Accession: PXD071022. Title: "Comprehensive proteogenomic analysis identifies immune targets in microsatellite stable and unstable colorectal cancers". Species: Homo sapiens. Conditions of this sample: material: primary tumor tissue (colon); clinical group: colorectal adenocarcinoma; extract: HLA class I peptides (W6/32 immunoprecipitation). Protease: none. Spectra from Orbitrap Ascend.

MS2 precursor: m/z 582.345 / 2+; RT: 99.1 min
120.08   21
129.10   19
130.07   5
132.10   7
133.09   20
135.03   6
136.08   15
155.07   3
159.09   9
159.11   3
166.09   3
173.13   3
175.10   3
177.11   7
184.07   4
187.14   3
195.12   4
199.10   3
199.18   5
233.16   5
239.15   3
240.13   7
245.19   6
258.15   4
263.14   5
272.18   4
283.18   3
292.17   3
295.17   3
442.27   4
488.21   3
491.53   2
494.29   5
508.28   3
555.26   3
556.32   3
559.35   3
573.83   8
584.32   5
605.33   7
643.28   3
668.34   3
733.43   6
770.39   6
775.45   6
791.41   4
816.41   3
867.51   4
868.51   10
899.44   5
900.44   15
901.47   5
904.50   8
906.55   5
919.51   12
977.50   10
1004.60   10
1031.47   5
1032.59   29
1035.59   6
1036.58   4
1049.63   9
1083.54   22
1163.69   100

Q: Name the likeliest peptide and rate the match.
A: KEALYKWLL
Chance of being right: 0.99
Runners-up: nothing close

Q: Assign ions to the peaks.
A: 132.10 (y1) | 136.08 (immonium Y) | 159.09 (immonium W) | 240.13 (b2-H2O) | 245.19 (y2) | 258.15 (b2) | 442.27 (b4) | 508.28 (b8-NH3^2+) | 573.83 (precursor-NH3^2+) | 605.33 (b5) | 733.43 (b6) | 906.55 (y7) | 919.51 (b7) | 1004.60 (a8) | 1032.59 (b8) | 1035.59 (y8) | 1163.69 (precursor)

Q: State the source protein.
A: Nuclear receptor coactivator 4 (NCOA4, Q13772), residues 424 to 432.